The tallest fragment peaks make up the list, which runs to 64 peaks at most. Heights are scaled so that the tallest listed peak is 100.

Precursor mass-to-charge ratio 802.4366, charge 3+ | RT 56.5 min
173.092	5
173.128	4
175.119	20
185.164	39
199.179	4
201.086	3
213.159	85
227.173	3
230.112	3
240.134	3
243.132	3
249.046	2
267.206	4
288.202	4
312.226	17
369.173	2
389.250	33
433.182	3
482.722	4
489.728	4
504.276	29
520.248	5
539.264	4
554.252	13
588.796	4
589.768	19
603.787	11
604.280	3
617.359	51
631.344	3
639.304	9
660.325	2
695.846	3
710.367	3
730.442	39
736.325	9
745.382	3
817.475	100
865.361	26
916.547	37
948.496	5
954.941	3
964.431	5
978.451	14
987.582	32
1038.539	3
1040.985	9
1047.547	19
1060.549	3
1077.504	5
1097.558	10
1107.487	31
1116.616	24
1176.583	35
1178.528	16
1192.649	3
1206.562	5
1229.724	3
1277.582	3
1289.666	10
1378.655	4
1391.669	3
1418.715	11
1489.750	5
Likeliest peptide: VLVPVAHDSEEIEAVSIIDTLR (high, 99%)
Modified residues: none | Formula: C106H177N27O36 | Calculated mass: 2404.2850 Da | Explained intensity: 71% | Protein match: DJ-1 family protein (TGGT1_214290, A0A125YQ11) | Position in protein: 76-97 | Observed mass: 2404.288 Da
Assignments: 175.119: y1, 288.202: y2, 389.250: y3, 504.276: y4, 617.359: y5, 730.442: y6, 817.475: y7, 916.547: y8, 987.582: y9, 1116.616: y10, 213.159: b2, 312.226: b3, 1047.547: b10, 1176.583: b11, 588.796: b11++, 1289.666: b12, 1418.715: b13, 1489.750: b14, 745.382: b14++, 1038.539: y19-H2O++, 185.164: a2, 173.092: int(EA-CO), 199.179: int(II-CO), 201.086: int(EA), 227.173: int(II), 243.132: int(EI), 520.248: int(PVAHD)

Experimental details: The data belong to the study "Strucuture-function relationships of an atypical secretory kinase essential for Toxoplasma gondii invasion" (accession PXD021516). The sample was sourced from Toxoplasma gondii GT1. Toxoplasma gondii tachyzoites with the rhoptry kinase RON13 knocked down were compared with parental parasites. RON4 was immunoprecipitated and analysed by mass spectrometry to study the RON complex. The study aims to show how RON13 affects phosphorylation and invasion. Proteins were cut into peptides with trypsin. The instrument used was Q Exactive Plus.